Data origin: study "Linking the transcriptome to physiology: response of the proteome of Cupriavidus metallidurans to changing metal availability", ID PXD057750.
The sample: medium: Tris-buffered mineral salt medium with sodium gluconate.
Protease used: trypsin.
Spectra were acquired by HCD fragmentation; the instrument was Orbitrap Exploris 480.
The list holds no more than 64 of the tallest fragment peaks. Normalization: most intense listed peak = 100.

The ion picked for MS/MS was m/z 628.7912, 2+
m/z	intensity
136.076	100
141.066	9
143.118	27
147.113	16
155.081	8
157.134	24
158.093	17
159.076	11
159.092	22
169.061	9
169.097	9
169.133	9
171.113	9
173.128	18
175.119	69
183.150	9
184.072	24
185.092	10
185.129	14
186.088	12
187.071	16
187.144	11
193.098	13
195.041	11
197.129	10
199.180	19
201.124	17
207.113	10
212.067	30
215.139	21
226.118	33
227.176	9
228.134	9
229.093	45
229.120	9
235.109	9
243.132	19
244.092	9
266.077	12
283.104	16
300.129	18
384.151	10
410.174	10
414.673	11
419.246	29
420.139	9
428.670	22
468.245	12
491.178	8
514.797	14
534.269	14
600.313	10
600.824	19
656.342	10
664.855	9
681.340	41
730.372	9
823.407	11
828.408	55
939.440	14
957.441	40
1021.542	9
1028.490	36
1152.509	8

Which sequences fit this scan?
NNAEFFDLMR
ID confidence: confident, 99%
Competing matches: none close

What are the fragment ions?
158.093: y1-17
175.119: y1
212.067: b2-17
229.093: b2
283.104: b3-17
300.129: b3
410.174: FFD internal
419.246: y3
534.269: y4
681.340: y5
828.408: y6
939.440: y7-18
957.441: y7
1028.490: y8

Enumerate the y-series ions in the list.
y1, y3, y4, y5, y6, y7 and y8.